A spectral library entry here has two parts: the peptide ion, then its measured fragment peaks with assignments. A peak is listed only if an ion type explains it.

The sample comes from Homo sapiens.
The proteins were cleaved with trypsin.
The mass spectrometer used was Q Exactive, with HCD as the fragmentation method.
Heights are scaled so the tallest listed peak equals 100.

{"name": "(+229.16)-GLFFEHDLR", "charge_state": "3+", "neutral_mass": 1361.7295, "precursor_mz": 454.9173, "mz_array": [120.081,158.093,175.119,230.170,249.098,253.093,259.196,267.109,270.648,271.176,287.192,288.203,326.164,364.125,372.281,382.136,386.204,400.276,403.230,519.349,540.290,547.345,651.319,666.418,669.331,694.412,795.461,816.400,823.455,963.466], "intensity_array": [100,5,26,33,6,12,4,3,12,4,30,89,4,7,37,3,3,71,19,22,18,60,5,10,13,14,6,5,7,2], "label": ["immonium F","y1-NH3","y1","whole tag","internal EH-H2O","internal HD","a1","internal EH","y4 2+","y2-NH3","b1","y2","y5-H2O 2+","internal EHD-H2O","a2","internal EHD","y3-NH3","b2","y3","a3","y4","b3","y5-H2O","a4","y5","b4","a5","y6","b5","y7"]}
Conf.: high, 99%

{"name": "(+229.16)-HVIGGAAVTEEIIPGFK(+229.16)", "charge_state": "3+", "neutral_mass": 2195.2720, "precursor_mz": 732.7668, "mz_array": [120.081,155.081,203.103,213.087,230.170,231.097,241.081,259.092,339.213,342.130,347.216,360.140,367.229,376.276,382.734,418.253,466.298,467.788,509.306,518.311,523.345,573.827,579.383,580.365,582.831,636.404,677.419,693.426,764.462,790.502,835.500,934.567,1164.661,1293.699], "intensity_array": [12,4,4,3,46,11,4,4,11,4,16,11,10,47,40,54,16,11,29,8,13,8,11,21,5,5,100,6,19,7,33,20,4,11], "label": ["immonium F","internal PG","internal TE-CO","internal TE-H2O","whole tag","internal TE","internal EE-H2O","internal EE","y4 2+","internal TEE-H2O","b5 2+","internal TEE","b1","y1","b6 2+","b7 2+","b2","b8 2+","b9-H2O 2+","b9 2+","y2","b10-H2O 2+","b3","y3","b10 2+","b4","y4","b5","b6","y5","b7","b8","b10","b11"]}
Conf.: high, 99%

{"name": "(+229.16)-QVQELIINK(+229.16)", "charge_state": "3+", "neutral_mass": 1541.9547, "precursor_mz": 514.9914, "mz_array": [228.135,230.170,258.108,330.235,358.228,376.275,429.300,457.296,473.292,490.318,585.354,603.402,686.401,714.398,716.487,827.481,940.563], "intensity_array": [3,86,3,3,34,29,4,38,11,78,34,56,20,100,11,40,4], "label": ["internal VQ","whole tag","internal QE","a1","b1","y1","a2","b2","y2-NH3","y2","b3","y3","a4","b4","y4","b5","b6"]}
Conf.: high, 99%

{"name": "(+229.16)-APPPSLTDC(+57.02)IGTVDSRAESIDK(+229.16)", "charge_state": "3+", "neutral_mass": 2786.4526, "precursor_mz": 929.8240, "mz_array": [230.170,272.160,273.213,282.145,301.207,376.276,398.260,491.301,524.307,567.820,611.303,691.420,753.901,792.482,797.407,829.755,830.090,890.459,947.974,998.495,1055.033,1134.635,1147.080,1244.130], "intensity_array": [100,4,45,5,60,52,9,8,4,60,5,17,8,5,21,5,14,24,5,7,4,16,32,25], "label": ["whole tag","internal IGT","a1","internal PPS","b1","y1","b2","y2","y7 2+","y8 2+","internal PPSLTD","y4","y12 2+","b6","y20 3+","y21 3+","y21 3+ iso1","y14 2+","y15 2+","y16 2+","y17 2+","y8","y19 2+","y21 2+"]}
Conf.: high, 99%

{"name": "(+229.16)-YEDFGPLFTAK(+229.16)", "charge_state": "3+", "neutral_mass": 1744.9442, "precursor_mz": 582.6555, "mz_array": [120.081,145.097,155.081,173.092,183.149,211.144,221.128,230.170,231.113,249.123,339.212,365.238,376.275,393.233,447.313,494.281,522.276,530.349,548.360,619.290,637.303,677.419,695.429,756.377,766.362,784.371,808.513,813.396,823.378,841.392,938.444,1023.534,1051.529], "intensity_array": [49,2,3,2,12,4,3,28,2,2,3,6,41,8,48,2,10,2,48,4,67,9,24,6,2,23,5,5,4,100,5,14,8], "label": ["immonium F","internal TA-CO","internal GP","internal TA","internal PL-CO","internal PL","internal FT-CO","whole tag","internal FT-H2O","internal FT","y4-H2O 2+","a1","y1","b1","y2","a2","b2","y3-H2O","y3","b3-H2O","b3","y4-H2O","y4","a4","b4-H2O","b4","y5","a5","b5-H2O","b5","b6","a7","b7"]}
Conf.: high, 99%